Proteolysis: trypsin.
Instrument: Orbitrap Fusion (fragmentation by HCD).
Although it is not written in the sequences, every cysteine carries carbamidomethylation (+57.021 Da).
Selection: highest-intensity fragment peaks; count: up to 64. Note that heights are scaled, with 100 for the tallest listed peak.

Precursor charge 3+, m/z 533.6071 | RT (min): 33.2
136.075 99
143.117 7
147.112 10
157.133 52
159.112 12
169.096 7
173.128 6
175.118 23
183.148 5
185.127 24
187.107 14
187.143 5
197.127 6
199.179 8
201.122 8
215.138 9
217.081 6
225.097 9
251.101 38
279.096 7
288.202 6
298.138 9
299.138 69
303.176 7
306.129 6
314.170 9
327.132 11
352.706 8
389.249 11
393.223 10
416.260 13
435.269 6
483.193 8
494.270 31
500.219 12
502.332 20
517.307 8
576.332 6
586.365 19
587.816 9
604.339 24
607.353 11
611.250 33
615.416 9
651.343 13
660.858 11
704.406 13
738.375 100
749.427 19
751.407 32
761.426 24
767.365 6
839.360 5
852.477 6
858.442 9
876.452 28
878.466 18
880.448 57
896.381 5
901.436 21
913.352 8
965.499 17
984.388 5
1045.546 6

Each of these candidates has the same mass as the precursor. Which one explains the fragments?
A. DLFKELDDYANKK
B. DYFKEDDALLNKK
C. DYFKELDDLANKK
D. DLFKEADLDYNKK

Option: B; peptide: DYFKEDDALLNKK. b and y ions matched to peaks: 3 for A, 9 for B, 5 for C and 2 for D.

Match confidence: 0.99
Fragment ions:
| m/z | ion |
|---|---|
| 136.075 | immonium Y |
| 147.112 | y(1) |
| 251.101 | a(2) |
| 279.096 | b(2) |
| 389.249 | y(3) |
| 502.332 | y(4) |
| 615.416 | y(5) |
| 660.858 | y(11)++ |
| 913.352 | b(7) |
| 984.388 | b(8) |
| 1045.546 | y(9) |